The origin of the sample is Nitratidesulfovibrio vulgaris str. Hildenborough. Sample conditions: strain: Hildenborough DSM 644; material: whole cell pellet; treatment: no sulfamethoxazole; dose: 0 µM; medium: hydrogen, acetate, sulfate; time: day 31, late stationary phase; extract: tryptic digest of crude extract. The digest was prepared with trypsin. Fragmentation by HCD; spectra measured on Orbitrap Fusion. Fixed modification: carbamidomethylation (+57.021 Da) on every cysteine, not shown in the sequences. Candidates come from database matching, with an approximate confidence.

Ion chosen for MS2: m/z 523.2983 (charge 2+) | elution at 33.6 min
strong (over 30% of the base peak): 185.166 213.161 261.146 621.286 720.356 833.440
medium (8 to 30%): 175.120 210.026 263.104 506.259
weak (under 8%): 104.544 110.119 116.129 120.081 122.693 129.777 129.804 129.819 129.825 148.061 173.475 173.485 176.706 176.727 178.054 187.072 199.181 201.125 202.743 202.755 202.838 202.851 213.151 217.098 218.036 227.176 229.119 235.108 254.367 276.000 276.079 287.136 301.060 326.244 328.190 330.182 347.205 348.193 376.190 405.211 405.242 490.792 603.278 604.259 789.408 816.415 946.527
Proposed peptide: VILVDTTER
Probability correct: 0.99
Modified residues: none
Elemental formula: C45H80N12O16
Calculated mass: 1044.5815 Da
Precursor error: +0.5 ppm
Share of listed intensity explained: 67%
From protein: inorganic diphosphatase (ppaC, Q72BJ9)
Position in protein: 68-76
Taxon: Nitratidesulfovibrio vulgaris
Residues the ladder does not order: T7-E8
Fragment ions: {"y1": 175.120, "a2": 185.166, "internal-IL-CO": 199.181, "b2": 213.161, "internal-IL": 227.176, "y2-NH3": 287.136, "b3": 326.244, "internal-LVD": 328.190, "y3": 405.211, "y4": 506.259, "y5-H2O": 603.278, "y5-NH3": 604.259, "y5": 621.286, "y6": 720.356, "y7-NH3": 816.415, "y7": 833.440, "y8": 946.527}